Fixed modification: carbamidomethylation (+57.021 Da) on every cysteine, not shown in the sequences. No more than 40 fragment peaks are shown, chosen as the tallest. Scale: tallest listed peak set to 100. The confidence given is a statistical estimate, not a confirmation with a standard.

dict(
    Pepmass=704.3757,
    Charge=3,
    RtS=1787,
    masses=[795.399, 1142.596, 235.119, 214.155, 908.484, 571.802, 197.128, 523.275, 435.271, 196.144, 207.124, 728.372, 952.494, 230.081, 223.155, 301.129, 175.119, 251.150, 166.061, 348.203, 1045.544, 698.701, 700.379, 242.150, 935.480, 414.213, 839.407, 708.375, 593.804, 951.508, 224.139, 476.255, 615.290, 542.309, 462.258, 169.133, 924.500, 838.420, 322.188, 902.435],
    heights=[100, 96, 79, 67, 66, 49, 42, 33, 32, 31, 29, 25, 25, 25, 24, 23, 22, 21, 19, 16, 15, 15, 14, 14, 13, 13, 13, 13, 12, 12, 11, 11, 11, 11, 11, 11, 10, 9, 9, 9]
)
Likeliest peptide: QIADKYHIPHISTGDIFR (confidence 99%)
Calculated mass: 2110.0960 Da
Intensity explained: 80%
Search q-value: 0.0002
From protein: Adenylate kinase (adk, C7GCY3)
Position in protein: 19-36
Neutral mass: 2110.105 Da
Order not fixed by the main ion series: Q1-I2, A3-I8, T13-D15
Identified fragments: {"y1 +R": 175.119, "y2 +F": 322.188, "y3 +I": 435.271, "y6 +TGD": 708.375, "y7 +S": 795.399, "y8 +I": 908.484, "y9 +H": 1045.544, "y9²⁺": 523.275, "y10 +P": 1142.596, "y10²⁺": 571.802, "y16²⁺": 935.480, "b2 +QI": 242.150, "b2-H2O": 224.139, "b7-H2O": 838.420, "b7-NH3": 839.407, "b8-H2O": 951.508, "b8-NH3": 952.494, "b8-H2O²⁺": 476.255, "b10-NH3²⁺": 593.804, "a2": 214.155, "p-NH3³⁺": 698.701, "internal PH-CO": 207.124, "internal HI-CO": 223.155, "internal PH": 235.119, "internal HI": 251.150, "internal YH": 301.129, "internal HIP": 348.203, "internal YHI": 414.213, "internal KYHI": 542.309}

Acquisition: Sampled organism(s): Roseburia intestinalis L1-82. Protease used: trypsin. Acquisition details: instrument Q Exactive, fragmentation HCD.